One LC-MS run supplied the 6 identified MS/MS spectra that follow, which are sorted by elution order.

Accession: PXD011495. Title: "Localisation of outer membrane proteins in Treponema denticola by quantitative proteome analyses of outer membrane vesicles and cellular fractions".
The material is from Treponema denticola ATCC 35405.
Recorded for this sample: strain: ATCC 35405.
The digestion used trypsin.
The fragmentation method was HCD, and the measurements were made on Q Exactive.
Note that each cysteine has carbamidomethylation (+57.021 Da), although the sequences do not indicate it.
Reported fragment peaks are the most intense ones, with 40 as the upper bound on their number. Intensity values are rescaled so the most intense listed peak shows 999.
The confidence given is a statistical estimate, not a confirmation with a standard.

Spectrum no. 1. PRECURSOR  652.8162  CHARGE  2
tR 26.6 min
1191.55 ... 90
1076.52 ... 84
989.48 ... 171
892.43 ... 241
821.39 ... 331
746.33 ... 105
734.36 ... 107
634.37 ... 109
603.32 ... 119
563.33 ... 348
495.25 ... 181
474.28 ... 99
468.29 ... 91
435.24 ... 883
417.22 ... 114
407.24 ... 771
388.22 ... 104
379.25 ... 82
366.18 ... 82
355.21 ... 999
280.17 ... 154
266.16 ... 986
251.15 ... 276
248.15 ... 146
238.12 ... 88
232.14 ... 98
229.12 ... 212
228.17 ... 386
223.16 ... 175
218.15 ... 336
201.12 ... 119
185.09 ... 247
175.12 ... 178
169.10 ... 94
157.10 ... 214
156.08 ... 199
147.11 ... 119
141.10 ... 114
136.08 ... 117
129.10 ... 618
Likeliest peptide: IDSPASMENGRK
Assignment confidence: almost certain, 99%
Protein match: DUF1565 domain-containing protein (TDE_2210, Q73KK8)
Fragment ions:
1191.55 ... 90 <y11>
1076.52 ... 84 <y10>
989.48 ... 171 <y9>
892.43 ... 241 <y8>
821.39 ... 331 <y7>
746.33 ... 105 <?>
734.36 ... 107 <y6>
634.37 ... 109 <?>
603.32 ... 119 <y5>
563.33 ... 348 <?>
495.25 ... 181 <y9++>
474.28 ... 99 <y4>
468.29 ... 91 <?>
435.24 ... 883 <?>
417.22 ... 114 <?>
407.24 ... 771 <?>
388.22 ... 104 <?>
379.25 ... 82 <?>
366.18 ... 82 <?>
355.21 ... 999 <?>
280.17 ... 154 <?>
266.16 ... 986 <?>
251.15 ... 276 <?>
248.15 ... 146 <?>
238.12 ... 88 <?>
232.14 ... 98 <?>
229.12 ... 212 <b2>
228.17 ... 386 <?>
223.16 ... 175 <?>
218.15 ... 336 <?>
201.12 ... 119 <a2>
185.09 ... 247 <?>
175.12 ... 178 <?>
169.10 ... 94 <?>
157.10 ... 214 <?>
156.08 ... 199 <?>
147.11 ... 119 <y1>
141.10 ... 114 <?>
136.08 ... 117 <?>
129.10 ... 618 <y1-H2O>

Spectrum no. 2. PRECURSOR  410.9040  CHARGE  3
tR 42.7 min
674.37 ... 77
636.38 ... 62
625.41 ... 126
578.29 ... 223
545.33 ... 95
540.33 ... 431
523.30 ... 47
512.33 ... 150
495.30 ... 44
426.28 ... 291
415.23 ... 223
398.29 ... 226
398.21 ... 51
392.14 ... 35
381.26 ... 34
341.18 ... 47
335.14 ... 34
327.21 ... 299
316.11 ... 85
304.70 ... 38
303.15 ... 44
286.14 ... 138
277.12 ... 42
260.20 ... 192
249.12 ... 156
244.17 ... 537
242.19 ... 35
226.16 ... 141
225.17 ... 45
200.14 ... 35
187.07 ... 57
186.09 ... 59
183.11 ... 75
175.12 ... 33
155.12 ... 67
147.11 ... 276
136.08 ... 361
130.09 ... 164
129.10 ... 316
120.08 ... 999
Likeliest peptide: RLGVNIYGNPK
Assignment confidence: almost certain, 99%
Protein match: Small ribosomal subunit protein uS4 (rpsD, Q73LC2)
Fragment ions:
674.37 ... 77 <?>
636.38 ... 62 <b6-NH3>
625.41 ... 126 <?>
578.29 ... 223 <y5>
545.33 ... 95 <?>
540.33 ... 431 <b5>
523.30 ... 47 <b5-NH3>
512.33 ... 150 <a5>
495.30 ... 44 <?>
426.28 ... 291 <b4>
415.23 ... 223 <y4>
398.29 ... 226 <a4>
398.21 ... 51 <y4-NH3>
392.14 ... 35 <?>
381.26 ... 34 <?>
341.18 ... 47 <y3-NH3>
335.14 ... 34 <YGN internal>
327.21 ... 299 <b3>
316.11 ... 85 <?>
304.70 ... 38 <?>
303.15 ... 44 <?>
286.14 ... 138 <?>
277.12 ... 42 <?>
260.20 ... 192 <?>
249.12 ... 156 <?>
244.17 ... 537 <y2>
242.19 ... 35 <?>
226.16 ... 141 <y2-H2O>
225.17 ... 45 <?>
200.14 ... 35 <?>
187.07 ... 57 <?>
186.09 ... 59 <?>
183.11 ... 75 <?>
175.12 ... 33 <?>
155.12 ... 67 <?>
147.11 ... 276 <y1>
136.08 ... 361 <immonium Y>
130.09 ... 164 <y1-NH3>
129.10 ... 316 <y1-H2O>
120.08 ... 999 <?>

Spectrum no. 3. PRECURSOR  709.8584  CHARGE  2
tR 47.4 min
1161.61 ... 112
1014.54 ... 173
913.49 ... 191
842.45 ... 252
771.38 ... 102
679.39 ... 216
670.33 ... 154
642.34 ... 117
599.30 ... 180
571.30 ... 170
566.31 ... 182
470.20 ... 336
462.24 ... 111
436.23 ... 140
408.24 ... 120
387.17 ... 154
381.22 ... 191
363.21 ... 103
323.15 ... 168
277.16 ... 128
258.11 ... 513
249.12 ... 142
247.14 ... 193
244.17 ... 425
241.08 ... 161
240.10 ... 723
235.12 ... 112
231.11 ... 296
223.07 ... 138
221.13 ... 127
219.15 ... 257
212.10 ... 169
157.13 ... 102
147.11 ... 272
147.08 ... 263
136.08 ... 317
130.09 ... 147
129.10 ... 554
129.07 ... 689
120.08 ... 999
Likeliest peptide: EQFTAYINAHPK
Assignment confidence: almost certain, 99%
Protein match: Cyclic nucleotide binding domain protein (TDE_1298, Q73N58)
Fragment ions:
1161.61 ... 112 <y10>
1014.54 ... 173 <y9>
913.49 ... 191 <y8>
842.45 ... 252 <y7>
771.38 ... 102 <?>
679.39 ... 216 <y6>
670.33 ... 154 <?>
642.34 ... 117 <?>
599.30 ... 180 <?>
571.30 ... 170 <?>
566.31 ... 182 <y5>
470.20 ... 336 <?>
462.24 ... 111 <AYIN internal>
436.23 ... 140 <INAH internal>
408.24 ... 120 <?>
387.17 ... 154 <b3-H2O>
381.22 ... 191 <y3>
363.21 ... 103 <y3-H2O>
323.15 ... 168 <NAH internal>
277.16 ... 128 <YI internal>
258.11 ... 513 <b2>
249.12 ... 142 <FT internal>
247.14 ... 193 <?>
244.17 ... 425 <y2>
241.08 ... 161 <b2-NH3>
240.10 ... 723 <b2-H2O>
235.12 ... 112 <HP internal>
231.11 ... 296 <FT-H2O internal>
223.07 ... 138 <?>
221.13 ... 127 <FT-CO internal>
219.15 ... 257 <?>
212.10 ... 169 <?>
157.13 ... 102 <?>
147.11 ... 272 <y1>
147.08 ... 263 <?>
136.08 ... 317 <immonium Y>
130.09 ... 147 <y1-NH3>
129.10 ... 554 <y1-H2O>
129.07 ... 689 <?>
120.08 ... 999 <immonium F>

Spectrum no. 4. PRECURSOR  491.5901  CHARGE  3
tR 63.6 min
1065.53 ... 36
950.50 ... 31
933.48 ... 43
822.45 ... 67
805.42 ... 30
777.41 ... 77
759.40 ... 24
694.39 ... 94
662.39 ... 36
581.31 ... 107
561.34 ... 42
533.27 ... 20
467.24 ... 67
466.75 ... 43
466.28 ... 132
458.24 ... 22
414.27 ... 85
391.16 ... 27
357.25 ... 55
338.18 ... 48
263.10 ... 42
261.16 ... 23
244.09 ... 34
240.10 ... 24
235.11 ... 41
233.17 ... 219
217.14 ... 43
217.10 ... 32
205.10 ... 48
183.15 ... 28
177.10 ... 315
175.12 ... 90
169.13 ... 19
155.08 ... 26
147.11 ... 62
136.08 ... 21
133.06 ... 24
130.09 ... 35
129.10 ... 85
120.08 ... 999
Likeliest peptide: FIFDQQIDKYR
Assignment confidence: almost certain, 99%
Protein match: DNA-directed RNA polymerase subunit beta' (rpoC, Q73JJ8)
Fragment ions:
1065.53 ... 36 <y8>
950.50 ... 31 <y7>
933.48 ... 43 <y7-NH3>
822.45 ... 67 <y6>
805.42 ... 30 <y6-NH3>
777.41 ... 77 <?>
759.40 ... 24 <?>
694.39 ... 94 <y5>
662.39 ... 36 <?>
581.31 ... 107 <y4>
561.34 ... 42 <?>
533.27 ... 20 <y8++>
467.24 ... 67 <y7-NH3++>
466.75 ... 43 <y7-H2O++>
466.28 ... 132 <y3>
458.24 ... 22 <?>
414.27 ... 85 <?>
391.16 ... 27 <FDQ internal>
357.25 ... 55 <?>
338.18 ... 48 <y2>
263.10 ... 42 <FD internal>
261.16 ... 23 <b2>
244.09 ... 34 <DQ internal>
240.10 ... 24 <?>
235.11 ... 41 <FD-CO internal>
233.17 ... 219 <a2>
217.14 ... 43 <?>
217.10 ... 32 <?>
205.10 ... 48 <?>
183.15 ... 28 <?>
177.10 ... 315 <?>
175.12 ... 90 <y1>
169.13 ... 19 <?>
155.08 ... 26 <?>
147.11 ... 62 <?>
136.08 ... 21 <immonium Y>
133.06 ... 24 <?>
130.09 ... 35 <?>
129.10 ... 85 <?>
120.08 ... 999 <immonium F>

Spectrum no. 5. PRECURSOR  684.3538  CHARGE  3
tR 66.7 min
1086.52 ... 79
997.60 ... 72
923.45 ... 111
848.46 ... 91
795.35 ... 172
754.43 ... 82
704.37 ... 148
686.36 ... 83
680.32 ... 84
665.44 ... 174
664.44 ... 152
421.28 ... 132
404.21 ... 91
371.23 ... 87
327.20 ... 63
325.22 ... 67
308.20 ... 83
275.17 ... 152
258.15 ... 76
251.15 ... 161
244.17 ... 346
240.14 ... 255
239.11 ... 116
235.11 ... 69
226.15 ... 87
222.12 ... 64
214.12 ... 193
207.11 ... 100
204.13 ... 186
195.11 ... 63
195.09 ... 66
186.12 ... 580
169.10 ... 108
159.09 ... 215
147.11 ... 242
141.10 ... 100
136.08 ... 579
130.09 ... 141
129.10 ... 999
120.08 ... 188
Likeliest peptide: NVLHTSLTVYKDFEEAGK
Assignment confidence: almost certain, 99%
Protein match: Modulator of DNA gyrase family protein (TDE_1310, Q73N46)
Fragment ions:
1086.52 ... 79 <y9>
997.60 ... 72 <?>
923.45 ... 111 <y8>
848.46 ... 91 <b8-H2O>
795.35 ... 172 <y7>
754.43 ... 82 <?>
704.37 ... 148 <?>
686.36 ... 83 <?>
680.32 ... 84 <y6>
665.44 ... 174 <?>
664.44 ... 152 <?>
421.28 ... 132 <?>
404.21 ... 91 <y4>
371.23 ... 87 <?>
327.20 ... 63 <b3>
325.22 ... 67 <?>
308.20 ... 83 <?>
275.17 ... 152 <y3>
258.15 ... 76 <y3-NH3>
251.15 ... 161 <LH internal>
244.17 ... 346 <?>
240.14 ... 255 <?>
239.11 ... 116 <HT internal>
235.11 ... 69 <?>
226.15 ... 87 <?>
222.12 ... 64 <?>
214.12 ... 193 <b2>
207.11 ... 100 <?>
204.13 ... 186 <y2>
195.11 ... 63 <?>
195.09 ... 66 <?>
186.12 ... 580 <a2>
169.10 ... 108 <?>
159.09 ... 215 <?>
147.11 ... 242 <y1>
141.10 ... 100 <?>
136.08 ... 579 <immonium Y>
130.09 ... 141 <y1-NH3>
129.10 ... 999 <y1-H2O>
120.08 ... 188 <immonium F>

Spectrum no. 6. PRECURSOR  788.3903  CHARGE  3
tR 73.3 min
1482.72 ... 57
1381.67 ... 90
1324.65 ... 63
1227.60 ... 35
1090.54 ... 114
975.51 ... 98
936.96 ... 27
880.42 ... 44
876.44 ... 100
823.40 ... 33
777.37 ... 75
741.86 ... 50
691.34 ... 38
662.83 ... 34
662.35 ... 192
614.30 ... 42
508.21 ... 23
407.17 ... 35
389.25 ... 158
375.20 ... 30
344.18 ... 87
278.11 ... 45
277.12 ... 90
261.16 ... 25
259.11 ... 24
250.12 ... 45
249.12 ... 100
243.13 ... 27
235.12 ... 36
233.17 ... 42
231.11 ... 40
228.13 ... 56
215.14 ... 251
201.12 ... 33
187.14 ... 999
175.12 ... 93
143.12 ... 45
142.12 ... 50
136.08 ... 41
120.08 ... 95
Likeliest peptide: TIEFINYTGPHDVVDSADTIR
Assignment confidence: almost certain, 99%
Protein match: Antigen, putative (TDE_2699, Q73J77)
Fragment ions:
1482.72 ... 57 <y14>
1381.67 ... 90 <y13>
1324.65 ... 63 <y12>
1227.60 ... 35 <y11>
1090.54 ... 114 <y10>
975.51 ... 98 <y9>
936.96 ... 27 <y17++>
880.42 ... 44 <y16++>
876.44 ... 100 <y8>
823.40 ... 33 <y15++>
777.37 ... 75 <y7>
741.86 ... 50 <y14++>
691.34 ... 38 <y13++>
662.83 ... 34 <y12++>
662.35 ... 192 <y6>
614.30 ... 42 <y11++>
508.21 ... 23 <?>
407.17 ... 35 <GPHD internal>
389.25 ... 158 <y3>
375.20 ... 30 <FIN internal>
344.18 ... 87 <b3>
278.11 ... 45 <NY internal>
277.12 ... 90 <EF internal>
261.16 ... 25 <FI internal>
259.11 ... 24 <EF-H2O internal>
250.12 ... 45 <NY-CO internal>
249.12 ... 100 <EF-CO internal>
243.13 ... 27 <IE internal>
235.12 ... 36 <PH internal>
233.17 ... 42 <FI-CO internal>
231.11 ... 40 <?>
228.13 ... 56 <IN internal>
215.14 ... 251 <b2>
201.12 ... 33 <?>
187.14 ... 999 <a2>
175.12 ... 93 <y1>
143.12 ... 45 <?>
142.12 ... 50 <?>
136.08 ... 41 <immonium Y>
120.08 ... 95 <immonium F>